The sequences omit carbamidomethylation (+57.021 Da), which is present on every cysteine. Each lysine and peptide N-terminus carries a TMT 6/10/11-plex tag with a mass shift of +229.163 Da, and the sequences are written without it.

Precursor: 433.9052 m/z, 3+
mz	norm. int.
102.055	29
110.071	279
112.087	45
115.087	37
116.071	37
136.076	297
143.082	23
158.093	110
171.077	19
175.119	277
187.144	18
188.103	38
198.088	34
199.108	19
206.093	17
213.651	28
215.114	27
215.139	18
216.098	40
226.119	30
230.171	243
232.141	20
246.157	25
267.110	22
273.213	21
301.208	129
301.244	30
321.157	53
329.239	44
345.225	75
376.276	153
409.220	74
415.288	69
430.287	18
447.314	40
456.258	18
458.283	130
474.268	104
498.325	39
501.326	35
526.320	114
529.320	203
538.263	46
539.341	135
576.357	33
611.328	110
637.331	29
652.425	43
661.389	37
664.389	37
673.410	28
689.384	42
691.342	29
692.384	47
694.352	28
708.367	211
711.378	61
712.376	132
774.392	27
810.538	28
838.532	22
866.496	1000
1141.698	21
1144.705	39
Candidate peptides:
- APQYHEIGR	0.99
Calculated mass: 1298.6934 Da | Matched intensity: 39% | Cleavages seen: 7 of 8 | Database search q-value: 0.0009 | From protein: Sodium bicarbonate cotransporter 3 (SLC4A7, Q9Y6M7) | Protein positions: 478-486 | Measured neutral mass: 1298.694 Da | Order not shown by the fragments: P2-Q3
Ion assignments: 175.119 is y1; 232.141 is y2; 345.225 is y3; 474.268 is y4; 611.328 is y5; 774.392 is y6; 301.208 is b1; 526.320 is b3; 689.384 is b4; 158.093 is y1-NH3; 215.114 is y2-NH3; 456.258 is y4-H2O; 273.213 is a1; 498.325 is a3; 661.389 is a4; 102.055 is immonium E; 110.071 is immonium H; 112.087 is immonium R-NH3; 136.076 is immonium Y; 230.171 is whole tag

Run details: Organism(s): Homo sapiens. Recorded for this sample: material: esophageal biopsy; multiplexed: Barrett's esophagus, paired adjacent normal and non-Barrett's control biopsies. The digestion used trypsin. Instrument used: Q Exactive HF-X. The peak lists were processed by MaxQuant, which moves fragments of known charge to their 1+ m/z.